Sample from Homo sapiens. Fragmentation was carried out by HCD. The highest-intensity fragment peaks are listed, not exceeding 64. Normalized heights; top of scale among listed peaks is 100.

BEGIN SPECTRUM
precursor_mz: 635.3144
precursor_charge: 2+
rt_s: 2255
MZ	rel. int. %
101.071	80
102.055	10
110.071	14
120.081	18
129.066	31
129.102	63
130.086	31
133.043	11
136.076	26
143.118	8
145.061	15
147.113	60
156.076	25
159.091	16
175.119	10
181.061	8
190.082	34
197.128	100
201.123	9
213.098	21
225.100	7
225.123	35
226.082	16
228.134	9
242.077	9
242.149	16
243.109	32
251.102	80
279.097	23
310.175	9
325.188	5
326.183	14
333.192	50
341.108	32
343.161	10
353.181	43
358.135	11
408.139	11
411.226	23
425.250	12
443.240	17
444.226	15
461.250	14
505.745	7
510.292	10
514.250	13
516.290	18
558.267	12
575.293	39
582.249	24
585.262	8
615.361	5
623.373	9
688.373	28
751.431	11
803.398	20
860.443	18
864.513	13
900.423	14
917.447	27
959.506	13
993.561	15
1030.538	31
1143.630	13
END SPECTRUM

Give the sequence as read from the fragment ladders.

Converting the precursor at m/z 635.3144 (2+) to neutral mass gives 1268.614 Da.

y series, C-terminal residue first, counted from water plus a proton (19.018):
y1 147.113: +128.095 = K
y2 333.192: +186.079 = W
y3 461.250: +128.058 = Q
y4 575.293: +114.043 = N
y5 688.373: +113.080 = L/I
y6 803.398: +115.025 = D
y7 917.447: +114.049 = N
Delta mass, final y ion to intact peptide (MH+): 352.17 = a gap that this step does not resolve

Reading from the N-terminal end, the b series starts at a proton (1.007):
b? 225.123: +224.116 = a gap that this step does not resolve
b? 353.181: +128.058 = Q
b? 582.249: +229.068 = tentatively D + N, order unknown

Together the steps give (224.116 Da)QNDLNQWK, with each open stretch written as its mass. Mass does not tell L from I, so L stands for either.

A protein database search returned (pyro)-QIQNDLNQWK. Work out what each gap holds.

(pyro)-QI accounts for the 224.116 gap (calc. 224.116).
Calculated mass 1268.615 Da; observed 1268.614 Da.

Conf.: 99%
What each peak is: 101.07 Imm-Q | 129.10 y1-18 | 130.09 y1-17 | 147.11 y1 | 159.09 Imm-W | 197.13 a2 | 225.12 b2 | 325.19 a3 | 333.19 y2 | 343.16 int. NDL | 353.18 b3 | 358.14 int. QND | 443.24 y3-18 | 444.23 y3-17 | 461.25 y3 | 514.25 y8-18^2+ | 558.27 y4-17 | 575.29 y4 | 582.25 b5 | 688.37 y5 | 803.40 y6 | 900.42 y7-17 | 917.45 y7